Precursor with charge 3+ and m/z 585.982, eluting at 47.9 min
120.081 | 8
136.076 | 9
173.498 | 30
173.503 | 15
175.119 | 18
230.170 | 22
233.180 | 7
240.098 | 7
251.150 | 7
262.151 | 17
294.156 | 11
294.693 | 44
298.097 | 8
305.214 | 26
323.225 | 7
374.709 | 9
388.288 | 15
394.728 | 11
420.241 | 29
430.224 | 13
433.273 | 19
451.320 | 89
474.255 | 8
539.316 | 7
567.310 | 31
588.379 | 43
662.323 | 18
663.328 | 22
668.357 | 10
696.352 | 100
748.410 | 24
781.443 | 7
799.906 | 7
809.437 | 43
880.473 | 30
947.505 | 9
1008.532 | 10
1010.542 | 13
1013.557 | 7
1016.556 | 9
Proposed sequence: (+304.21)-DFELAQC(+57.02)HK(+304.21)
Chance of being right: 99%
Modified residues: a TMTpro tag on the N-terminus, carbamidomethylation on C7 and a TMTpro tag on K9
Molecular formula: C65[13C]14H124N16[15N]4O22S
Calculated monoisotopic mass: 1754.9271 Da
Bonds covered: 8 of 8
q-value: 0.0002
Protein match: A-kinase anchoring protein 9 (Akap9, A0A0G2K548)
Measured neutral mass: 1754.924 Da
Peak labels: y1 (451.320), y2 (588.379), y2++ (294.693), y3 (748.410), y3++ (374.709), y5 (947.505), y5++ (474.255), b1 (420.241), b2 (567.310), b3 (696.352), b4 (809.437), b5 (880.473), b6 (1008.532), y4-NH3++ (430.224), a2 (539.316), a3 (668.357), a4 (781.443), int(C(+57.02)H) (298.097), imm(F) (120.081), intact tag (305.214)

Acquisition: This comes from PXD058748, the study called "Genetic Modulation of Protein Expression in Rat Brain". organism=Rattus norvegicus. The sample: material: whole brain. Enzyme used for proteolysis: trypsin. MS/MS on Orbitrap Fusion, fragmentation by HCD.